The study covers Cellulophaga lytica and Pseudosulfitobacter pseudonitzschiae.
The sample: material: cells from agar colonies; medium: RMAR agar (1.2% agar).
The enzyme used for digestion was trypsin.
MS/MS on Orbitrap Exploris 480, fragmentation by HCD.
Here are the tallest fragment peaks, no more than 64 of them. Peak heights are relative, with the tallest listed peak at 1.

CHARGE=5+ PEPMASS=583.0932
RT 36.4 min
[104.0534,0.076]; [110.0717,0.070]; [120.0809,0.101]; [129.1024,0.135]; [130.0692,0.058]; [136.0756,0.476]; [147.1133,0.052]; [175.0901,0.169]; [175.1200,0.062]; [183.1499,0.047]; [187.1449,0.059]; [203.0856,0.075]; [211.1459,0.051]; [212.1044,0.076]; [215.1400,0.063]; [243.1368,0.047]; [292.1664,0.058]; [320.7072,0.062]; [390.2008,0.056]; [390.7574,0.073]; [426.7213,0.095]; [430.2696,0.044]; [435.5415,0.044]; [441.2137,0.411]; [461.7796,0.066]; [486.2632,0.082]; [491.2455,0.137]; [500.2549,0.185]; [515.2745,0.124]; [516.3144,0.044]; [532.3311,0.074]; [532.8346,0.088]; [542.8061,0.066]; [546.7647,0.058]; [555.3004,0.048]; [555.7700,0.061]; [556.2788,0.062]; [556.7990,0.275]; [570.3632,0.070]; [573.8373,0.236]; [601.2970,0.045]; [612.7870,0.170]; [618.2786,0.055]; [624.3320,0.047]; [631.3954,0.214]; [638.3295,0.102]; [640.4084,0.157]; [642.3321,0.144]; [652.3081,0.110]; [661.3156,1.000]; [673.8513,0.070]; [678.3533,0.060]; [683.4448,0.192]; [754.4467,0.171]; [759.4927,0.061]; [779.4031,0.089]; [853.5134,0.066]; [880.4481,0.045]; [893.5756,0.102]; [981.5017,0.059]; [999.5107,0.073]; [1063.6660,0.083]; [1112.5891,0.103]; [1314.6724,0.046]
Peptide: MAPAFNAIHTFLYLPNETTHSGSHVR
How sure: good
Chemical formula: C131H195N37O37S | Theoretical neutral mass: 2910.4235 Da | Error: +2.1 ppm | Explained intensity: 50% | Bonds covered: 12 of 25 | Protein match: Na(+)-translocating NADH-quinone reductase subunit B (nqrB, F0RB64) | Location: 19-44 | Taxon: Cellulophaga lytica | Measured neutral mass: 2910.430 Da | Order not shown by the fragments: M1-A2, P3-F11, Y13-L14, G22-V25
Marked peaks: immonium M (104.0534) | immonium H (110.0717) | immonium F (120.0809) | immonium Y (136.0756) | a(2) (175.0901) | y(1) (175.1200) | internal-LP-CO (183.1499) | b(2) (203.0856) | internal-LP (211.1459) | internal-PN (212.1044) | y(7)^2 (390.2008) | y(12)^3 (441.2137) | y(9)^2 (491.2455) | y(10)-H2O^2 (546.7647) | y(5) (555.3004) | y(10)^2 (555.7700) | b(11)^2 (601.2970) | y(11)^2 (612.7870) | y(6)-H2O (624.3320) | y(6) (642.3321) | y(12)-H2O^2 (652.3081) | y(12)^2 (661.3156) | y(7) (779.4031) | y(8) (880.4481) | y(9) (981.5017) | b(12) (1314.6724)